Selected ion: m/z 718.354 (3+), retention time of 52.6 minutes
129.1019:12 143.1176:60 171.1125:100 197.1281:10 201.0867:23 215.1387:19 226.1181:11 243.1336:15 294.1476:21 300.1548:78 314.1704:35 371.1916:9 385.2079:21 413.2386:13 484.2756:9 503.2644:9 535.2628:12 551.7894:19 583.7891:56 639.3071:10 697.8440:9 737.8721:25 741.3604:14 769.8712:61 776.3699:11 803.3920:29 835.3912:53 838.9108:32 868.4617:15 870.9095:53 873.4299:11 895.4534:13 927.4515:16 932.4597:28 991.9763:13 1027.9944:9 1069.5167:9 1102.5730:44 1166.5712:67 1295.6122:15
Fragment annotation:
mz,ion
294.1476,y2 +M(+15.99)K
776.3699,y6
932.4597,y8 +GV
1069.5167,y9 +H
535.2628,y9²⁺
1166.5712,y10 +P
583.7891,y10²⁺
1295.6122,y11 +E
697.8440,y12²⁺ +V
741.3604,y13²⁺ +S
769.8712,y14²⁺ +G
835.3912,y15²⁺ +M
870.9095,y16²⁺ +A
927.4515,y17²⁺ +L
991.9763,y18²⁺ +E
171.1125,b2 +VA
300.1548,b3 +E
413.2386,b4 +L
484.2756,b5 +A
129.1019,y1-H2O
868.4617,y8-CH4SO
503.2644,y9-CH4SO²⁺
1102.5730,y10-CH4SO
551.7894,y10-CH4SO²⁺
639.3071,y11-H2O²⁺
737.8721,y14-CH4SO²⁺
803.3920,y15-CH4SO²⁺
838.9108,y16-CH4SO²⁺
895.4534,y17-CH4SO²⁺
143.1176,a2
201.0867,int(AE)
215.1387,int(EL-CO)
243.1336,int(EL)
314.1704,int(AEL)
385.2079,int(AELA)
Putative IDs:
- VAELAMGSVEPHGVNRPDM(+15.99)K - almost certain
Chemical formula: C90H149N27O30S2
Matched intensity: 95%
Backbone bonds with an ion: 13 of 19
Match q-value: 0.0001
Observed mass: 2152.040 Da
Residues the ladder does not order: V1-A2, G13-V14, N15-D18, M19-K20

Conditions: Species: Marchantia polymorpha. Enzymatic digestion was performed using trypsin. The mass spectrometer used was Orbitrap Exploris 480, with HCD as the fragmentation method.